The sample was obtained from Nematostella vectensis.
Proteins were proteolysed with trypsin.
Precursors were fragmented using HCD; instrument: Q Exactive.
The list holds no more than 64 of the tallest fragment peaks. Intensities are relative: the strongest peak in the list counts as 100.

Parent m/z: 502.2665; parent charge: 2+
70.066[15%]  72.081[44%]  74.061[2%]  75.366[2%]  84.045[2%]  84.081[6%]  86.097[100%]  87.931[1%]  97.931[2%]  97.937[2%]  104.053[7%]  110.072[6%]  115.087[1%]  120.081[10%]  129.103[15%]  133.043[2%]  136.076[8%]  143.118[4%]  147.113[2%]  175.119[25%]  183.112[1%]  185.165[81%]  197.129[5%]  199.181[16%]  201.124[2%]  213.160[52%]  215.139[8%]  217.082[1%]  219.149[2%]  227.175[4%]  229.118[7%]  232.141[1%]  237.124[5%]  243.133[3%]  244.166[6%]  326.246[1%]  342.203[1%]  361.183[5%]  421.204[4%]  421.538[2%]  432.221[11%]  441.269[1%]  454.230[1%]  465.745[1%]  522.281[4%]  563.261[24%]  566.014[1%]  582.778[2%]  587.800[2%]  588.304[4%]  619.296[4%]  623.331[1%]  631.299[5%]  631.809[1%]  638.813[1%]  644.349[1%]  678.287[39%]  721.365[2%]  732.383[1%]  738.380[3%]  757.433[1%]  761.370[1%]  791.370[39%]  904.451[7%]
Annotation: {"y1 +R": 175.12, "y3 +AD": 361.18, "y4 +A": 432.22, "y5 +M": 563.26, "y6 +D": 678.29, "y7 +I": 791.37, "y8 +L": 904.45, "b2 +VL": 213.16, "b3 +I": 326.25, "b4 +D": 441.27, "a2": 185.17, "internal LI-CO": 199.18, "internal ID-CO": 201.12, "internal LI": 227.18, "internal ID": 229.12, "internal LID": 342.20, "imm V": 72.08, "imm L/I": 86.10, "imm M": 104.05}
Peptide call: VLIDMAADR
Probability correct: 99%
Modifications: none
Formula: C42H74N12O14S
Theoretical neutral mass: 1002.5168 Da
Error: +1.6 ppm
Explained intensity: 75%
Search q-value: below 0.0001
Stretches of unproven order: A7-D8